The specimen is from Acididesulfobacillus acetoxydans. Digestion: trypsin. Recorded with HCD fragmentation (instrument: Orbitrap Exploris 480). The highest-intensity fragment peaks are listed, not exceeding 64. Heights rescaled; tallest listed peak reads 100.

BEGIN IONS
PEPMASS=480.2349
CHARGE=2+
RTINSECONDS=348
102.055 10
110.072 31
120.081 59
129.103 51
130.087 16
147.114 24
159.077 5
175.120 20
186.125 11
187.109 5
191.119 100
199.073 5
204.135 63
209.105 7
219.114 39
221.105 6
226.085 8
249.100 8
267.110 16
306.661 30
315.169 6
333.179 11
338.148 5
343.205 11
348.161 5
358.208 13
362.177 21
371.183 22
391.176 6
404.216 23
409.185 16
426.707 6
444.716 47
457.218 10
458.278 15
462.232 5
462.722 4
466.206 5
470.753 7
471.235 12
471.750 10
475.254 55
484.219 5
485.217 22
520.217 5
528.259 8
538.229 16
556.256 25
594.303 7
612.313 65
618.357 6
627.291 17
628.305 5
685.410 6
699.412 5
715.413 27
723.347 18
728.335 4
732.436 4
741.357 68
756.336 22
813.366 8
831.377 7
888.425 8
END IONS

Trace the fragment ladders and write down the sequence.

Precursor at m/z 480.2349 and 2+, hence neutral mass 958.455 Da.

The y ions, taken from the C-terminus, build up from water plus a proton (19.018):
y1 147.114: +128.096 = K
y2 204.135: +57.021 = G
y3 333.179: +129.044 = E
y4 404.216: +71.037 = A
y5 475.254: +71.038 = A
y6 612.313: +137.059 = H
y7 741.357: +129.044 = E
y8 888.425: +147.068 = F
Difference between MH+ and the last y ion: 71.04 = A

b series, read from the N-terminus, beginning at a proton (1.007):
b2 219.114: +218.107 = maybe A + F; order not shown
b3 348.161: +129.047 = E
b4 485.217: +137.056 = H
b5 556.256: +71.039 = A
b6 627.291: +71.035 = A
b7 756.336: +129.045 = E
Step from the final b ion to the whole peptide (MH+ - H2O): 185.12 = maybe G + K; order not shown

So the match is AFEHAAEGK, and its mass works out to 958.451 Da.

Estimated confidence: 0.99
Labelled peaks: 147.11 [y1] | 204.14 [y2] | 333.18 [y3] | 404.22 [y4] | 475.25 [y5] | 612.31 [y6] | 306.66 [y6++] | 741.36 [y7] | 371.18 [y7++] | 888.43 [y8] | 444.72 [y8++] | 219.11 [b2] | 348.16 [b3] | 485.22 [b4] | 556.26 [b5] | 627.29 [b6] | 756.34 [b7] | 129.10 [y1-H2O] | 130.09 [y1-NH3] | 186.13 [y2-H2O] | 187.11 [y2-NH3] | 315.17 [y3-H2O] | 594.30 [y6-H2O] | 723.35 [y7-H2O] | 362.18 [y7-H2O++] | 191.12 [a2] | 528.26 [a5] | 471.24 [p-H2O++] | 209.11 [internal HA] | 249.10 [internal EH-H2O] | 267.11 [internal EH] | 338.15 [internal EHA] | 409.19 [internal EHAA] | 102.06 [E immonium] | 110.07 [H immonium] | 120.08 [F immonium]